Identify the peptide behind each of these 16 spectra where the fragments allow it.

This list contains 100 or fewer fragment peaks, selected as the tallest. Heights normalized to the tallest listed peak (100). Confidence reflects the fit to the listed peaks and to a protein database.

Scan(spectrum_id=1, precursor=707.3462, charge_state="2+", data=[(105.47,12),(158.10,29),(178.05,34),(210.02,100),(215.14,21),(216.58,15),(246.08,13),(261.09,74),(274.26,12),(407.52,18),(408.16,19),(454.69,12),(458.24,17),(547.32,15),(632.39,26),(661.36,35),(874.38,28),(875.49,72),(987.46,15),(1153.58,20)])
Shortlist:
1. MEFMTINGTTLR: 90%
Error: -1.0 ppm; Residues whose order the peaks leave open: M1-E2, T5-I6, G8-R12
Fragment annotation: 261.09 (b2); 875.49 (y8); 661.36 (y6); 408.16 (b3); 547.32 (y5)

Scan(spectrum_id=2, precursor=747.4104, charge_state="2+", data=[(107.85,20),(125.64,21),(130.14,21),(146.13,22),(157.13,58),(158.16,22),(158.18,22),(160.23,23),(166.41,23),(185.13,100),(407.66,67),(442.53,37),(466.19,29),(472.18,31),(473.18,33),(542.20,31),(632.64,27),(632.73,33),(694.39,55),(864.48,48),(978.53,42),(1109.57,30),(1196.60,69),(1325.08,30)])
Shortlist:
1. AILSMNGLSYGVIR: 90%
Error: -0.6 ppm; Residues whose order the peaks leave open: A1-I2, G7-L8, S9-R14
Fragment annotation: 185.13 (b2); 1196.60 (y11); 157.13 (a2); 694.39 (y6); 864.48 (y8); 978.53 (y9); 1109.57 (y10)

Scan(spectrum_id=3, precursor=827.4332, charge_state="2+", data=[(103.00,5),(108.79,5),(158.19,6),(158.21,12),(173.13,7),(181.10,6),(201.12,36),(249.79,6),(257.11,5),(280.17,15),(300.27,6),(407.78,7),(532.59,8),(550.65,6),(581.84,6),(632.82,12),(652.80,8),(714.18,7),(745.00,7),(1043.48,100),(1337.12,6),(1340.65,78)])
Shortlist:
1. TVLPTVPESPEEEVK: 60%
Fragment annotation: 1043.48 (y9); 1340.65 (y12); 201.12 (b2); 173.13 (a2)

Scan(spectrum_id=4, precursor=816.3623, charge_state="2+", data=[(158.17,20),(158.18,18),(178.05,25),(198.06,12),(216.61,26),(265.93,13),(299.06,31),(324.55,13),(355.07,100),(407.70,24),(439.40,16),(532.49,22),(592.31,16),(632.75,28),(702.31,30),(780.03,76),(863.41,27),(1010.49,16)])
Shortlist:
1. SFEEEFGTASDKER: 60%
Fragment annotation: 863.41 (y8); 1010.49 (y9)

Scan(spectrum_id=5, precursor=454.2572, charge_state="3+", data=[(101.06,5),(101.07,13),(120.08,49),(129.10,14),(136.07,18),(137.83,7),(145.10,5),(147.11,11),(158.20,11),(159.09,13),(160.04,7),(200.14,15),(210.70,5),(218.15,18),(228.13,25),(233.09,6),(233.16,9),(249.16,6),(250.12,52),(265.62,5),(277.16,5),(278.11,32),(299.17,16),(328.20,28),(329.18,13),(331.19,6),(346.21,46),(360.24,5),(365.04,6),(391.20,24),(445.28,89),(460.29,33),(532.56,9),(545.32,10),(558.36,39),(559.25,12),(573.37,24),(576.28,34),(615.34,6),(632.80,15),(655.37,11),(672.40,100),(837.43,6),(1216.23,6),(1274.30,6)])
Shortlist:
1. NYIQGINLVQAK: 99%
Error: -0.9 ppm; Residues whose order the peaks leave open: N1-Y2, Q4-G5
Fragment annotation: 672.40 (y6); 445.28 (y4); 250.12 (a2); 346.21 (y3); 558.36 (y5); 576.28 (b5); 278.11 (b2); 328.20 (y3-H2O); 228.13 (IN internal); 391.20 (b3); 218.15 (y2); 136.07 (imm Y); 299.17 (IQG internal); 200.14 (y2-H2O); 129.10 (y1-H2O); 329.18 (y3-NH3); 101.07 (imm Q); 559.25 (b5-NH3); 655.37 (y6-NH3); 147.11 (y1); 615.34 (y11-NH3^2)

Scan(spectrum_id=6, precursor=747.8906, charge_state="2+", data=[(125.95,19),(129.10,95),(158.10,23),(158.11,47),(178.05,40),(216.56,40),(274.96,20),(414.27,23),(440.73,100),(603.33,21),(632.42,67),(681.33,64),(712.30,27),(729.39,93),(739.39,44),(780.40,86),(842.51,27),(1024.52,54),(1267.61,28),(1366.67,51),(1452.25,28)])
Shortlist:
1. KVNEMIVTGQYGR: 90%
Error: +0.4 ppm; Residues whose order the peaks leave open: N3-E4, M5-I6, T8-R13
Fragment annotation: 780.40 (y7); 681.33 (y6); 1024.52 (y9); 1366.67 (y12); 1267.61 (y11)

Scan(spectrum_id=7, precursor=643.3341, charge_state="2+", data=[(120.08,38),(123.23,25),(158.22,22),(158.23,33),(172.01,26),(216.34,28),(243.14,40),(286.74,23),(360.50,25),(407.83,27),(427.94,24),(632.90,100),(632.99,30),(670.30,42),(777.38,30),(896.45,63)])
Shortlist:
1. ELFLIMNSYR: 90%
Error: +0.0 ppm; Residues whose order the peaks leave open: E1-L2, M6-R10
Fragment annotation: 896.45 (y7); 670.30 (y5); 243.14 (b2); 120.08 (imm F)

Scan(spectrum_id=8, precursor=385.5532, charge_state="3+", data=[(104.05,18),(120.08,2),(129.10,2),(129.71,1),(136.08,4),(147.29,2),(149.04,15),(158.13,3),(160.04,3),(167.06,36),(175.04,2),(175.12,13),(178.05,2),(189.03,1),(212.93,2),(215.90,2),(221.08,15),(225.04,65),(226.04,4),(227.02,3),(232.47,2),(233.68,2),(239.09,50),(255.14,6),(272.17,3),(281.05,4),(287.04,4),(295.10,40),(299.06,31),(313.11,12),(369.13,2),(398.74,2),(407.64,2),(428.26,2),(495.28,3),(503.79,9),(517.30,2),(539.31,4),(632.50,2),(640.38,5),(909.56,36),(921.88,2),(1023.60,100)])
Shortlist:
1. MNLRPLGTPR: 98%
Error: -1.1 ppm; Residues whose order the peaks leave open: P5-T8
Fragment annotation: 1023.60 (y9); 909.56 (y8); 104.05 (imm M); 175.12 (y1); 503.79 (y9-NH3^2); 255.14 (y2-NH3); 640.38 (y6); 272.17 (y2); 398.74 (y7^2)

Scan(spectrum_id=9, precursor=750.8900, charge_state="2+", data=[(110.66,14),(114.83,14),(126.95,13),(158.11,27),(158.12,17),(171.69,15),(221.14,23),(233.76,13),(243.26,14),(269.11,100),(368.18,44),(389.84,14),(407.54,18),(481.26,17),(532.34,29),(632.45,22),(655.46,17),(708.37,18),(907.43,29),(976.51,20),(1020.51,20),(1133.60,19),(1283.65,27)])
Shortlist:
1. MHVLLGMLDAC[Carbamidomethyl]IK: 90%
Error: -0.5 ppm; Residues whose order the peaks leave open: M1-H2, G6-K13
Fragment annotation: 269.11 (b2); 368.18 (b3); 907.43 (y8); 1020.51 (y9); 1133.60 (y10); 481.26 (b4)

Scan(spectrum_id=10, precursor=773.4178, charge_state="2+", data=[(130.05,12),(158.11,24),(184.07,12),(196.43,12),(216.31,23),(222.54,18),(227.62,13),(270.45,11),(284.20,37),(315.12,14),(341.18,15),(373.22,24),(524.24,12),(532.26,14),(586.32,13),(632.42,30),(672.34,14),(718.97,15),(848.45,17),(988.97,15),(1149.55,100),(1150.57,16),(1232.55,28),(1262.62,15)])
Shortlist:
1. IGIIDGEYVVNPTR: 90%
Error: +0.8 ppm; Residues whose order the peaks leave open: I1-I3, D5-E7, Y8-V9, V10-N11, P12-R14
Fragment annotation: 1149.55 (y10); 284.20 (b3); 373.22 (y3); 848.45 (y7); 1262.62 (y11); 586.32 (y5)

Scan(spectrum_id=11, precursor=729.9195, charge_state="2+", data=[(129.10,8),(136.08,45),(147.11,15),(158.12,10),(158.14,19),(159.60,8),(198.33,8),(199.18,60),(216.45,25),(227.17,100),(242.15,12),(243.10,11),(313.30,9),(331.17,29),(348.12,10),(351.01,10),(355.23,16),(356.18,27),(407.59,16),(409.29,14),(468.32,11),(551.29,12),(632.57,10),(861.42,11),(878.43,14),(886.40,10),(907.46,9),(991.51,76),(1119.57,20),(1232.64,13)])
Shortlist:
1. ILLQLQQEAFQK: 90%
Error: +0.2 ppm; Residues whose order the peaks leave open: Q6-Q11
Fragment annotation: 227.17 (b2); 991.51 (y8); 199.18 (a2); 1119.57 (y9); 147.11 (y1); 878.43 (y7); 1232.64 (y10); 551.29 (y9-H2O^2); 242.15 (LQ internal); 861.42 (y7-NH3); 468.32 (b4); 129.10 (y1-H2O)

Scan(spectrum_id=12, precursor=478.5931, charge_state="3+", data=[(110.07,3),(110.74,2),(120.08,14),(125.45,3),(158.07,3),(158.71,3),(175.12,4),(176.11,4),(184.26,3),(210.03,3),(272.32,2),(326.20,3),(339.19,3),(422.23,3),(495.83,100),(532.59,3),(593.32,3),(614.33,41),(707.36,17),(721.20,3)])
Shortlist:
1. HLWVGNLPENVR: 90%
Error: -0.0 ppm; Residues whose order the peaks leave open: H1-G5, P8-V11
Fragment annotation: 614.33 (y5); 707.36 (b6); 175.12 (y1); 110.07 (imm H); 593.32 (b5)

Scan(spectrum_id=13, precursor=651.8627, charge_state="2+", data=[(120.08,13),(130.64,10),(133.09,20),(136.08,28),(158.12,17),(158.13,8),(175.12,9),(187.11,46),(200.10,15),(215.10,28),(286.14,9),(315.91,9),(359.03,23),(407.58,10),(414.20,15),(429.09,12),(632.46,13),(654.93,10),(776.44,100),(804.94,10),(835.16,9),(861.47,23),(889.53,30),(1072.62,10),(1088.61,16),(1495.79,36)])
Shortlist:
1. DVAQIFNNILR: 99%
Error: +1.3 ppm; Residues whose order the peaks leave open: D1-V2, F6-L10
Fragment annotation: 776.44 (y6); 187.11 (a2); 889.53 (y7); 215.10 (b2); 1088.61 (y9); 200.10 (AQ internal); 414.20 (b4); 120.08 (imm F); 286.14 (b3); 175.12 (y1)

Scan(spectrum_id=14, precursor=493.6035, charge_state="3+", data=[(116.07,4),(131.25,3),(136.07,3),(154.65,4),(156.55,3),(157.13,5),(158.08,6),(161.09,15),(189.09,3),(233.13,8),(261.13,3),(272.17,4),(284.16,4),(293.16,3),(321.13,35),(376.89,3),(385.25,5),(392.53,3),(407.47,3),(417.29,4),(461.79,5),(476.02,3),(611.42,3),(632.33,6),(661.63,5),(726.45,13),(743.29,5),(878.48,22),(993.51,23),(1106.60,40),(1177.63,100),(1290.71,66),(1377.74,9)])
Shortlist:
1. TSEAQARKALFEK: 40%
Fragment annotation: 1290.71 (y11); 161.09 (a2); 1377.74 (y12); 189.09 (b2)

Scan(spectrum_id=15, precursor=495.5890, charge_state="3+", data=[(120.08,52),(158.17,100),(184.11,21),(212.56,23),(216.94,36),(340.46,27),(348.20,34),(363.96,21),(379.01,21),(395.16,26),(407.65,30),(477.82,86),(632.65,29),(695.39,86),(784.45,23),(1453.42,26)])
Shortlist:
1. LGFEGGQTPFYIR: 60%
Fragment annotation: 695.39 (y5); 120.08 (imm F); 348.20 (y5^2)

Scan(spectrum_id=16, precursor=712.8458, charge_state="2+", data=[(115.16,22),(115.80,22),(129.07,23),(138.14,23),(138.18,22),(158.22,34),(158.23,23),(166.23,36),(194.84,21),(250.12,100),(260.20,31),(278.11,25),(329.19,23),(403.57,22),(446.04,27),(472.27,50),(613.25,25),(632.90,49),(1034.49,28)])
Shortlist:
1. NYLDNFWPDLK: 90%
Error: -0.1 ppm; Residues whose order the peaks leave open: N1-Y2, D4-W7, P8-D9, L10-K11
Fragment annotation: 250.12 (a2); 472.27 (y4); 260.20 (y2); 1034.49 (y8); 278.11 (b2)

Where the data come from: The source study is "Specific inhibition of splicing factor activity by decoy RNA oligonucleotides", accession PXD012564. The origin of the sample is Homo sapiens. Decoy RNA oligonucleotides made of tandem repeats of a splicing factor binding motif were designed to bind and inhibit RBFOX1/2, PTBP1 and SRSF1. Biotinylated decoys or a scrambled control oligonucleotide were used to pull down proteins from HEK293 nuclear extracts, in triplicate, and the bound proteins were identified by label-free proteomics. The digesting enzyme was trypsin. The data come from Q Exactive. Processing: isotope clusters collapsed and converted to charge 1; other peaks left as measured.